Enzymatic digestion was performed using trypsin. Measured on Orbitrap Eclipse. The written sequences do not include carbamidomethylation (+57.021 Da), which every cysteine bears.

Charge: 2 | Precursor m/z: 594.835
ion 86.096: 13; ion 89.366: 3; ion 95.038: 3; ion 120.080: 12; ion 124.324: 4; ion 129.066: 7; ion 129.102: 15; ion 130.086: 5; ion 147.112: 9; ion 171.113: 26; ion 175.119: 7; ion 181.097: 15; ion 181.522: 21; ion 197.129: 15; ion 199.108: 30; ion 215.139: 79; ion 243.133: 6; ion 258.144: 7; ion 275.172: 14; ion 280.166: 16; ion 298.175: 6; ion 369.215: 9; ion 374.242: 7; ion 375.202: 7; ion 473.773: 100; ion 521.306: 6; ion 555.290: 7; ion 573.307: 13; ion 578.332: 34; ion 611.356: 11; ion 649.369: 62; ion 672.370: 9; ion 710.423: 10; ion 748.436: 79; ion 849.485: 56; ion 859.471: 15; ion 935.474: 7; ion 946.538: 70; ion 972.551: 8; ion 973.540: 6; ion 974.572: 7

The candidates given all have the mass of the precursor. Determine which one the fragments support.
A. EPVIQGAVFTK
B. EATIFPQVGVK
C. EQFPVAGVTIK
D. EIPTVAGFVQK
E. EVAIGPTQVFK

Answer: D

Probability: 99%
Assigned peaks: 86.10 imm(L/I), 120.08 imm(F), 129.07 int. AG, 129.10 y1-H2O+, 130.09 y1-NH3+, 147.11 y1+, 171.11 int. VA, 181.10 int. PT-H2O, 199.11 int. PT, 215.14 a2+, 243.13 b2+, 258.14 y2-NH3+, 275.17 y2+, 280.17 int. PTV-H2O, 298.18 int. PTV, 369.22 int. PTVA, 374.24 y3+, 375.20 int. FVQ, 473.77 y9++, 521.31 y4+, 573.31 int. PTVAGF, 578.33 y5+, 649.37 y6+, 748.44 y7+, 849.49 y8+, 946.54 y9+